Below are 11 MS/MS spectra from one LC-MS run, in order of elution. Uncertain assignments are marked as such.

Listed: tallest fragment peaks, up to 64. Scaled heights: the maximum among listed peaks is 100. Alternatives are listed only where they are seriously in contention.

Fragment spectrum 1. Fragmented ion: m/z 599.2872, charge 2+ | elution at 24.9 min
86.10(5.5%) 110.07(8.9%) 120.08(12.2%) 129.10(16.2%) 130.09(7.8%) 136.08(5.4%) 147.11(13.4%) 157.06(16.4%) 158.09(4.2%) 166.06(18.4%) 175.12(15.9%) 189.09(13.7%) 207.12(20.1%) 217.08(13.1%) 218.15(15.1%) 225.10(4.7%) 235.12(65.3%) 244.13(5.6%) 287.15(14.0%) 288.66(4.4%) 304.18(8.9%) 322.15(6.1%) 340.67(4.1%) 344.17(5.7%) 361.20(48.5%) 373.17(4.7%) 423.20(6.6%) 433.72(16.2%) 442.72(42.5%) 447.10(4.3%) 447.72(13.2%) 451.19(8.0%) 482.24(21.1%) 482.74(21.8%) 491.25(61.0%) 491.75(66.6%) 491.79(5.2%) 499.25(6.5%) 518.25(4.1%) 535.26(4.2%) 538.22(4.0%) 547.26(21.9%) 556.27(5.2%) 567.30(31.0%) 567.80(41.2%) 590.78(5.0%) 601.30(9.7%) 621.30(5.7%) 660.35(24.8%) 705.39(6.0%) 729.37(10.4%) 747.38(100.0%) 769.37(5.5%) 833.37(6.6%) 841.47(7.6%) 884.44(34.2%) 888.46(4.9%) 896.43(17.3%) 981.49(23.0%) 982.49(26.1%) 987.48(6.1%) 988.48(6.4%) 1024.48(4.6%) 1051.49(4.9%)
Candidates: none found

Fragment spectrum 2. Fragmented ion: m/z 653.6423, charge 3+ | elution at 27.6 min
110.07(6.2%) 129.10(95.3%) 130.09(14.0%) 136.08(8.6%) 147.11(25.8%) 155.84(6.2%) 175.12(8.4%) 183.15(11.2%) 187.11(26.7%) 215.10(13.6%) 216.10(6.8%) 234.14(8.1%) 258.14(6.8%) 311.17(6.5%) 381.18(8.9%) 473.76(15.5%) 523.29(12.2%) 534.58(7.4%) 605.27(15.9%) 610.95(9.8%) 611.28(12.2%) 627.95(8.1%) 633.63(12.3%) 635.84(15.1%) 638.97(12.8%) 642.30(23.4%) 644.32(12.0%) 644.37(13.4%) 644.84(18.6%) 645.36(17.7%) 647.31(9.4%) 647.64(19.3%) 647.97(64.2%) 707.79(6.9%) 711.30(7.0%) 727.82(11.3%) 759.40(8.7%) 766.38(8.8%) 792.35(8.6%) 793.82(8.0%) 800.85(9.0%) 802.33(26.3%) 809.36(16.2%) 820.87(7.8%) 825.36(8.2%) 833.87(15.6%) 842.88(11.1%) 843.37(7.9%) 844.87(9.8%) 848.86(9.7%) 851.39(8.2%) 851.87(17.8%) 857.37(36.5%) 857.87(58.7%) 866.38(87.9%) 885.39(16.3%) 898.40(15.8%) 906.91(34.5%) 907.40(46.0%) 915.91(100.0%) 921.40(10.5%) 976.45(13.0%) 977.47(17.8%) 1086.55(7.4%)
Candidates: no peptide assigned

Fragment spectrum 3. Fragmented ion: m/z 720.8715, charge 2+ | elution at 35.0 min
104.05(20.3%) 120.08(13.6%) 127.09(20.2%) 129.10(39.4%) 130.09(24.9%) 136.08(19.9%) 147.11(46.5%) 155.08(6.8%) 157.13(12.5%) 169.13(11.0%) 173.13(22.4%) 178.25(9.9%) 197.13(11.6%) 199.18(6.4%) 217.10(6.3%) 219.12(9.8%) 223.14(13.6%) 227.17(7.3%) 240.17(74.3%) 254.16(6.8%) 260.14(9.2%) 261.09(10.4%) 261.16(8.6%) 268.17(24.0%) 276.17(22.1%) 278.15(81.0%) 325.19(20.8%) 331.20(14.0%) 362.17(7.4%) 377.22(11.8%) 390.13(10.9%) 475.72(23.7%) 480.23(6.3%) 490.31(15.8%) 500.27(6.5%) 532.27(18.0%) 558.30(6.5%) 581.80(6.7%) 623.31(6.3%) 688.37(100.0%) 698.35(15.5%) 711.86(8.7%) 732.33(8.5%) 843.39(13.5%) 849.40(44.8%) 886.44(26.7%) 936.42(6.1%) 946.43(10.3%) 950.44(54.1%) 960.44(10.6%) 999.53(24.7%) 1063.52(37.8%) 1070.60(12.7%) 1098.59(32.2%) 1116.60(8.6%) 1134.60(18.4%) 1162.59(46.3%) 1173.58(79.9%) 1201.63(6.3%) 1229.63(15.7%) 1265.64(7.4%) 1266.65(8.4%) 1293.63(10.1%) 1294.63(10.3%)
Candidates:
  [Delta:H(2)C(2)]-QIPVQPEYEPSK: 80%
  RPGLM[Oxidation]YTDLVMK with an M+1 precursor: 5%
  other: 15%
Ion assignments (first sequence):
1173.58 → y10
240.17 → a2
147.11 → y1
849.40 → y7
129.10 → y1-H2O
130.09 → y1-NH3
268.17 → b2
325.19 → internal PVQ
127.09 → a1
136.08 → imm Y
331.20 → y3
960.44 → y8-NH3
1294.63 → b11
711.86 → precursor-H2O++
155.08 → b1
623.31 → y5
480.23 → y8-H2O++

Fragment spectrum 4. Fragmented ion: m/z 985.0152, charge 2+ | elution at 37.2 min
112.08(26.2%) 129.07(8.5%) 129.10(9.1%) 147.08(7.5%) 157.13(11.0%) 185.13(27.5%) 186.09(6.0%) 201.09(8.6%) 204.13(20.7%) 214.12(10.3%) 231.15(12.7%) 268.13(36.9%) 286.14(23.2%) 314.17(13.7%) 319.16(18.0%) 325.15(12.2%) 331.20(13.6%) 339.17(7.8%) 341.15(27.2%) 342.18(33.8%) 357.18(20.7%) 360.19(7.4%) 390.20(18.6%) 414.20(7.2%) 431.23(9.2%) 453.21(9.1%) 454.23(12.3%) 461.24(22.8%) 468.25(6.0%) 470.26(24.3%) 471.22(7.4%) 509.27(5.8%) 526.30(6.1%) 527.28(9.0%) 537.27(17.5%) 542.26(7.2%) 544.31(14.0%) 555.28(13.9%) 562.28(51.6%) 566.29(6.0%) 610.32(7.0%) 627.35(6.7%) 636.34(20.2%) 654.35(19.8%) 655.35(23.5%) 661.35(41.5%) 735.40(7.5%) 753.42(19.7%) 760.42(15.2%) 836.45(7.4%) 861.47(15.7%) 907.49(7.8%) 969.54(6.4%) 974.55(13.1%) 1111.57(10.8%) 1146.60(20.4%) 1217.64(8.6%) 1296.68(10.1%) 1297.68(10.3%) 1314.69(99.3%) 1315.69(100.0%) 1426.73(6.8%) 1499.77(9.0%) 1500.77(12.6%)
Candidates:
  LAEK[Formyl]GQPAGDLTVVTAADGK: 90%
Theoretical neutral mass: 1968.0164 Da; Cleavages seen: 16 of 19
Ion assignments:
1315.69 → y14 isotope
1314.69 → y14
562.28 → y6
661.35 → y7
268.13 → internal EK[Formyl]-H2O
342.18 → internal K[Formyl]GQ
185.13 → b2
341.15 → internal PAGD
470.26 → b4
655.35 → b6
286.14 → internal EK[Formyl]
461.24 → y5
357.18 → internal AEK[Formyl]
204.13 → y2
1146.60 → y12
390.20 → y4
319.16 → y3
861.47 → y9
760.42 → y8
555.28 → internal PAGDLT
314.17 → b3
974.55 → y10
1500.77 → y16 isotope
454.23 → internal PAGDL
157.13 → a2
1297.68 → y14-H2O isotope
214.12 → internal K[Formyl]G
1296.68 → y14-H2O
129.10 → y1-H2O
527.28 → b5
1499.77 → y16
1217.64 → y13
201.09 → internal AE
129.07 → internal AG
339.17 → internal AEK[Formyl]-H2O
471.22 → internal EK[Formyl]GQ
414.20 → internal AEK[Formyl]G
627.35 → a6
186.09 → internal GQ
509.27 → b5-H2O

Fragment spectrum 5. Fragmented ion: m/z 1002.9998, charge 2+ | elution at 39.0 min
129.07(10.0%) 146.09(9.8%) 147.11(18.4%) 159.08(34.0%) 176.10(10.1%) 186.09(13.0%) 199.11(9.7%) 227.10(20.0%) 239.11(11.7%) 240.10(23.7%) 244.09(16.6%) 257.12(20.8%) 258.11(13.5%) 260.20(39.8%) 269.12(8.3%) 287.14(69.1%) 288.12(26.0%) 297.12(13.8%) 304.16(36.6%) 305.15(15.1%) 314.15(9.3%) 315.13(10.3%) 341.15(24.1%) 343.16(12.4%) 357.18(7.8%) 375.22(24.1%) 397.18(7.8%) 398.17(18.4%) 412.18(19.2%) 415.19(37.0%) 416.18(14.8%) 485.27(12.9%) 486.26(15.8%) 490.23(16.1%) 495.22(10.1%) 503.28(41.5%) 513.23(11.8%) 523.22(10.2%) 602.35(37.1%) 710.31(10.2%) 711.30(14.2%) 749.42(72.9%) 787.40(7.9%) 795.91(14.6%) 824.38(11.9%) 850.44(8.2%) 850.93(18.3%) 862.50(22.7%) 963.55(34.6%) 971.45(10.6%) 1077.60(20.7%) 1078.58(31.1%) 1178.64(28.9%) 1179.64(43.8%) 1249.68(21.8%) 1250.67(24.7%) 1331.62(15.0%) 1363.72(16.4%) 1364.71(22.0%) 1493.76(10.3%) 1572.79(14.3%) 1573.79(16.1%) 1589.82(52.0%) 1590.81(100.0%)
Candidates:
  TGQQPEN[Deamidated]ATNTIFVQDIK: 70%
  TGQQPENATN[Deamidated]TIFVQDIK: 25%
Ion assignments (first sequence):
1590.81 → y14
749.42 → y6
287.14 → b3
503.28 → y4
260.20 → y2
602.35 → y5
415.19 → b4
963.55 → y8
159.08 → b2
1178.64 → y10
288.12 → internal N[Deamidated]AT
1250.67 → y11 isotope
375.22 → y3
862.50 → y7
1364.71 → y12
1249.68 → y11
257.12 → internal QQ
1077.60 → y9
227.10 → internal PE
398.17 → b4-NH3
147.11 → y1
850.93 → y15-H2O++
244.09 → internal QD
1573.79 → y14-NH3
490.23 → internal FVQD
486.26 → y4-NH3
795.91 → y14++
1572.79 → y14-H2O
186.09 → internal GQ
485.27 → y4-H2O
343.16 → internal VQD
1493.76 → y13
495.22 → b5-NH3
199.11 → internal PE-CO
314.15 → internal GQQ
269.12 → b3-H2O
787.40 → y14-NH3++
397.18 → b4-H2O
357.18 → internal QDI

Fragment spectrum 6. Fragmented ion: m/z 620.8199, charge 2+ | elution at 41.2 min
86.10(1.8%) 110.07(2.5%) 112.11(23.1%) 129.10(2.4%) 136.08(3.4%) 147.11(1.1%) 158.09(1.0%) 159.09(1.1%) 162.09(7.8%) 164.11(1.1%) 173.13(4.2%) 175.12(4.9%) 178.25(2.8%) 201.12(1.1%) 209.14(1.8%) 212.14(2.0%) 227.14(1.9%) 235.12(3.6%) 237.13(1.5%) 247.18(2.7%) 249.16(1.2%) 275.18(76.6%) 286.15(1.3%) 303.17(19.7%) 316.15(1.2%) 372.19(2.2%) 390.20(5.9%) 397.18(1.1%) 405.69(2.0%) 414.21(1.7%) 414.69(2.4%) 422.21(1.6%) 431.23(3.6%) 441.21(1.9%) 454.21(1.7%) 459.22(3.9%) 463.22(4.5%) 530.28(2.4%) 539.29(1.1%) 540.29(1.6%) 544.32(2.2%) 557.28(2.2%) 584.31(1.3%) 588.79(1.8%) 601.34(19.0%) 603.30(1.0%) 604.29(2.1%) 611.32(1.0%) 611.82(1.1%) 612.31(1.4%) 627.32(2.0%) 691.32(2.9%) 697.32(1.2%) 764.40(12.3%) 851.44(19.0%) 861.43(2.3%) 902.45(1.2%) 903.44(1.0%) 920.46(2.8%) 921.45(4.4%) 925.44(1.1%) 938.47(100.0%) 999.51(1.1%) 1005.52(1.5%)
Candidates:
  [Delta:H(2)C(2)]-YLSSYGIQQR: 85%
  other: 15%
Theoretical neutral mass: 1239.6248 Da; Cleavages seen: 8 of 9
Ion assignments:
938.47 → b8
275.18 → a2
303.17 → b2
601.34 → y5
851.44 → y7
764.40 → y6
162.09 → a1
390.20 → b3
175.12 → y1
173.13 → internal LS-CO
459.22 → b4-H2O
431.23 → y3
136.08 → imm Y
920.46 → b8-H2O
544.32 → y4
372.19 → b3-H2O
86.10 → imm L/I
414.21 → y3-NH3
612.31 → precursor-NH3++
286.15 → y2-NH3
584.31 → y5-NH3
697.32 → b6
201.12 → internal LS
158.09 → y1-NH3

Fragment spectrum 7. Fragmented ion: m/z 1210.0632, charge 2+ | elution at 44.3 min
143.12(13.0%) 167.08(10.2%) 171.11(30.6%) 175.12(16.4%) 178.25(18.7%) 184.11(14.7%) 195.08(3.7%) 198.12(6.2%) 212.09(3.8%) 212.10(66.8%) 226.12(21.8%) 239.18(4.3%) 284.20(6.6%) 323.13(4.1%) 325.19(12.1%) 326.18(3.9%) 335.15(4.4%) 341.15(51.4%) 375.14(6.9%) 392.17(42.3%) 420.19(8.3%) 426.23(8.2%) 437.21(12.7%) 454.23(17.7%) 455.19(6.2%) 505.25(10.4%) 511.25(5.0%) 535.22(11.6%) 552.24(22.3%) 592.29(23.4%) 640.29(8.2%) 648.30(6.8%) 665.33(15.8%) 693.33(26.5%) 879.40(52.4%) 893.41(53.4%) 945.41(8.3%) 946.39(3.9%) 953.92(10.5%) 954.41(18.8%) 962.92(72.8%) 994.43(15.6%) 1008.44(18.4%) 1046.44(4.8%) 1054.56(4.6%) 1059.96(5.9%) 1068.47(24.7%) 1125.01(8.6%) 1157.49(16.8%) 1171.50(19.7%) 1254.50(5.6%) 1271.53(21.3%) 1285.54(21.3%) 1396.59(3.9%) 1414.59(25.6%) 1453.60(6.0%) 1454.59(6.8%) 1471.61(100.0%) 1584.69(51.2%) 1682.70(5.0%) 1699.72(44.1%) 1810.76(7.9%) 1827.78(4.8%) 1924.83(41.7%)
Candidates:
  AVLPNPQDLGE[Methyl]NYDGETSIGC[Carbamidomethyl]R: 80%
  AVLPNPQDLGENYDGE[Methyl]TSIGC[Carbamidomethyl]R: 10%
  other: 10%
Ion assignments (first sequence):
1471.61 → y13
962.92 → y17++
212.10 → internal PN
879.40 → y8
341.15 → internal PQD
1584.69 → y14
1699.72 → y15
392.17 → y3
1924.83 → y17
171.11 → b2
693.33 → y6
1414.59 → y12
1068.47 → y19++
592.29 → y5
552.24 → internal PNPQD
226.12 → internal PQ
1271.53 → y11
954.41 → y17-NH3++
454.23 → internal PQDL
1157.49 → y10
175.12 → y1
665.33 → internal PNPQDL
994.43 → y9
184.11 → internal PN-CO
143.12 → a2
437.21 → internal PNPQ
325.19 → internal LPN
953.92 → y17-H2O++
505.25 → y4
1125.01 → y20++
1810.76 → y16-NH3
375.14 → y3-NH3
1454.59 → y13-NH3
284.20 → b3
198.12 → internal PQ-CO
455.19 → internal NPQD
1453.60 → y13-H2O
1059.96 → y19-NH3++
1254.50 → y11-NH3
1682.70 → y15-NH3
511.25 → internal PQDLG
1827.78 → y16
335.15 → y2
1396.59 → y12-H2O

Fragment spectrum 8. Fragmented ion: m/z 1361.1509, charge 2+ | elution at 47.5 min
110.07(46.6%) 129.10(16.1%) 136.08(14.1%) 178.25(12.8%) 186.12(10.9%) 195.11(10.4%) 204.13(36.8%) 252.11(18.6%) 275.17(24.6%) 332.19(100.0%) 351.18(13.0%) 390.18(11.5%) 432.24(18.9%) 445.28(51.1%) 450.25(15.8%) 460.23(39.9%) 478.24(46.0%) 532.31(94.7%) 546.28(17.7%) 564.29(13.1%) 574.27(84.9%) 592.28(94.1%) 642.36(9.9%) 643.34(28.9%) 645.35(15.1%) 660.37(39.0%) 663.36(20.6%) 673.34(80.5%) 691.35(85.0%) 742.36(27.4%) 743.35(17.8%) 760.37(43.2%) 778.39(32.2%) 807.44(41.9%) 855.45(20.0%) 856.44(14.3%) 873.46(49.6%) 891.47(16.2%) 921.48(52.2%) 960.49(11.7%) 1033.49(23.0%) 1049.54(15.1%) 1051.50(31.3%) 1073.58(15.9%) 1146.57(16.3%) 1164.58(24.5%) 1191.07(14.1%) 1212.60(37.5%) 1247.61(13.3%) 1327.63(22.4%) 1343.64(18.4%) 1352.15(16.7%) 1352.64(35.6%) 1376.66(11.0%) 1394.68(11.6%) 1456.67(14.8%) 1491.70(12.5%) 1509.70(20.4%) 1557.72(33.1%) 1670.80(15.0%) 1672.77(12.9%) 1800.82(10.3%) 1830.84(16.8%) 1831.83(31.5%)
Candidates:
  [Acetyl]-LGQHNVSLC[Carbamidomethyl]ITEDYQNFQSLGAGK: 85%
  other: 15%
Theoretical neutral mass: 2720.2864 Da; Cleavages seen: 20 of 23
Ion assignments:
332.19 → y4
532.31 → y6
592.28 → b5
691.35 → b6
574.27 → b5-H2O
673.34 → b6-H2O
921.48 → y9
445.28 → y5
873.46 → b8-H2O
110.07 → imm H
478.24 → b4
760.37 → b7-H2O
807.44 → y8
460.23 → b4-H2O
660.37 → y7
1212.60 → y11
204.13 → y2
1352.64 → precursor-NH3++
1557.72 → y14
778.39 → b7
1831.83 → y16 isotope
1051.50 → b9
643.34 → y7-NH3
275.17 → y3
1164.58 → b10
1033.49 → b9-H2O
1327.63 → y12
663.36 → a6
1509.70 → b13
252.11 → internal HN
1830.84 → y16
1352.15 → precursor-H2O++
1146.57 → b10-H2O
891.47 → b8
129.10 → y1-H2O
450.25 → a4
1049.54 → y10
1670.80 → y15
1456.67 → y13
136.08 → imm Y
1191.07 → y21++
1247.61 → b11-H2O
564.29 → a5
351.18 → internal HNV
1672.77 → b14
1491.70 → b13-H2O
1394.68 → b12
390.18 → internal QNF
1376.66 → b12-H2O
186.12 → y2-H2O
195.11 → b2-H2O
1800.82 → b15
642.36 → y7-H2O

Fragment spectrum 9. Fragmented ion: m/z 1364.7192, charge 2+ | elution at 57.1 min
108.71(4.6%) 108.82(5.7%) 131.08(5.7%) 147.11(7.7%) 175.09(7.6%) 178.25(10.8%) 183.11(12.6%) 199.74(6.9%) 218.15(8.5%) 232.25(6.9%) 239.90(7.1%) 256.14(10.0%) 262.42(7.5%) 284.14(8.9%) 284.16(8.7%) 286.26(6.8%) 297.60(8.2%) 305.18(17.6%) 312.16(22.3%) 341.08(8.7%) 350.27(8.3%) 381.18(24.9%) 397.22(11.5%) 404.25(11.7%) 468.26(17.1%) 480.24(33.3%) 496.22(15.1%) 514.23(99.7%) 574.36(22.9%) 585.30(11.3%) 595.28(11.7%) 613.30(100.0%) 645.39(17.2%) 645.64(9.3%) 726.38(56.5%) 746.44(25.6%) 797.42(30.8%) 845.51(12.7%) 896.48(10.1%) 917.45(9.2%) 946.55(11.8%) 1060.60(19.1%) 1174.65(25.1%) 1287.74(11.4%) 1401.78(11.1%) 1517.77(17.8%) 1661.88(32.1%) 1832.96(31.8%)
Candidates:
  [Acetyl]-VGEWVIAVGNPYNLNNTVTAGIVSAK: 90%
Theoretical neutral mass: 2727.4232 Da; Cleavages seen: 19 of 25
Ion assignments:
613.30 → b5
514.23 → b4
726.38 → b6
1661.88 → y16
1832.96 → y18
797.42 → b7
746.44 → y8
1174.65 → y12
574.36 → y6
1060.60 → y11
305.18 → y3
645.39 → y7
496.22 → b4-H2O
845.51 → y9
946.55 → y10
595.28 → b5-H2O
404.25 → y4
1287.74 → y13
585.30 → a5
1401.78 → y14
896.48 → b8
218.15 → y2
147.11 → y1

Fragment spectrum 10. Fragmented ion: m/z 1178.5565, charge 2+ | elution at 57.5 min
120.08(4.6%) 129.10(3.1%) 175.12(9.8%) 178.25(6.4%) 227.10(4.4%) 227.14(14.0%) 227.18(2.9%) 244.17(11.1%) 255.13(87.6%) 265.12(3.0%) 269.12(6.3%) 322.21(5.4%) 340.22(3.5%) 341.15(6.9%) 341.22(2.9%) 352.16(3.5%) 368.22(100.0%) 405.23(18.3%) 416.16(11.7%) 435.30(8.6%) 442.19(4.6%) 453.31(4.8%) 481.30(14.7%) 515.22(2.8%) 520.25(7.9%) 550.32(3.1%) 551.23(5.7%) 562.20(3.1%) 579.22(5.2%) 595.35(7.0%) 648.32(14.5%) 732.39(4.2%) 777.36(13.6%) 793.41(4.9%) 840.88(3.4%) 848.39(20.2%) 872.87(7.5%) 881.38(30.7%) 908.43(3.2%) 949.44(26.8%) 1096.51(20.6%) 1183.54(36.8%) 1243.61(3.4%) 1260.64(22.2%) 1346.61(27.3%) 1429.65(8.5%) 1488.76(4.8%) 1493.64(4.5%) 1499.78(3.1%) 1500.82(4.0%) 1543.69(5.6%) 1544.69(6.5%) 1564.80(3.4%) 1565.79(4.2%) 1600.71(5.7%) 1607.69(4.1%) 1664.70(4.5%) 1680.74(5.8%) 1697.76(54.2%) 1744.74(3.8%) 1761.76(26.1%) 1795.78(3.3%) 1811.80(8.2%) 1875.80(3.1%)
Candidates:
  [Delta:H(2)C(2)]-IDLLNPGNM[Oxidation]YSFTAEQDMVR: 90%
Theoretical neutral mass: 2355.0875 Da; Cleavages seen: 17 of 19
Ion assignments:
368.22 → b3
255.13 → b2
1697.76 → y15-CH4SO
1183.54 → y10
881.38 → y15++
1346.61 → y11
949.44 → y8
1761.76 → y15
1096.51 → y9
848.39 → y7
405.23 → y3
481.30 → b4
648.32 → y5
227.14 → a2
777.36 → y6
416.16 → internal PGNM[Oxidation]
175.12 → y1
1429.65 → y12-CH4SO
1811.80 → y16-CH4SO
520.25 → y4
872.87 → y15-NH3++
595.35 → b5
1544.69 → y13-CH4SO isotope
269.12 → internal NPG
1600.71 → y14-CH4SO
1543.69 → y13-CH4SO
579.22 → internal PGNM[Oxidation]Y
453.31 → a4
120.08 → imm F
1493.64 → y12
1664.70 → y14
732.39 → b7-NH3
1607.69 → y13
1744.74 → y15-NH3
340.22 → a3
1875.80 → y16
227.18 → internal LL
341.22 → internal LLN

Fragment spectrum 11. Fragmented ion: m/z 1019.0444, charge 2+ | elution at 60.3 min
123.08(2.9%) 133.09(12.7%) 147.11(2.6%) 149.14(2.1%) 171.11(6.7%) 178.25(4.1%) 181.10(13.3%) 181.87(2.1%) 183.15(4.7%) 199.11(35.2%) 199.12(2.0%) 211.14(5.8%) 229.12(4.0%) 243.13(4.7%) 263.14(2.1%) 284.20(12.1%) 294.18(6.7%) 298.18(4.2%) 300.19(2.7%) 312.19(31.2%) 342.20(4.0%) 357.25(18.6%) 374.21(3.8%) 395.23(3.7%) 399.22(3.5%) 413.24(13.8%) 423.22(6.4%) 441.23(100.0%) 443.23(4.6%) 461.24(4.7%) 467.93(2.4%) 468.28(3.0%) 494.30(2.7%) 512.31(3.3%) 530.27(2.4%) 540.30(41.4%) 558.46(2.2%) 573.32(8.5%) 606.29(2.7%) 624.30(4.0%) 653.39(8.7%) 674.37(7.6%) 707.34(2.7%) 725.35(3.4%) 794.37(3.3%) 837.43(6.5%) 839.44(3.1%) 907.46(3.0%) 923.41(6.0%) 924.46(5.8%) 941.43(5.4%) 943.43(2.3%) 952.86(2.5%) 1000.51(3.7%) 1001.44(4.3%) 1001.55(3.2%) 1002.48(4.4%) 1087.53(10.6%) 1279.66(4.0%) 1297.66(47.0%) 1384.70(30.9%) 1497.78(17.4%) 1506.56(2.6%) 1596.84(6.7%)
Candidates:
  [Acetyl]-VGIEVLSPIYSYTSEPIK: 85%
  other: 15%
Theoretical neutral mass: 2036.0718 Da; Cleavages seen: 13 of 17
Ion assignments:
441.23 → b4
1297.66 → y11
540.30 → b5
199.11 → b2
312.19 → b3
1384.70 → y12
357.25 → y3
1497.78 → y13
413.24 → a4
181.10 → b2-H2O
284.20 → a3
1087.53 → y9
653.39 → b6
573.32 → y5
674.37 → y6
1596.84 → y14
171.11 → a2
294.18 → b3-H2O
837.43 → y7
423.22 → b4-H2O
211.14 → internal PI
924.46 → y8
243.13 → internal IE
183.15 → internal PI-CO
461.24 → internal SPIY
298.18 → internal LSP
342.20 → internal IEV
624.30 → internal PIYSY
229.12 → internal EV
1279.66 → y11-H2O
374.21 → internal PIY
399.22 → internal GIEV
725.35 → internal PIYSYT
512.31 → a5
468.28 → y4-H2O
300.19 → internal VLS
147.11 → y1

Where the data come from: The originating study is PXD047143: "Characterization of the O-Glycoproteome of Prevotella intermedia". Origin (species): Prevotella intermedia ATCC 25611 = DSM 20706. Sample details: strain: ATCC 25611. Protein cleavage by trypsin. The measurements were made on Orbitrap Fusion Lumos.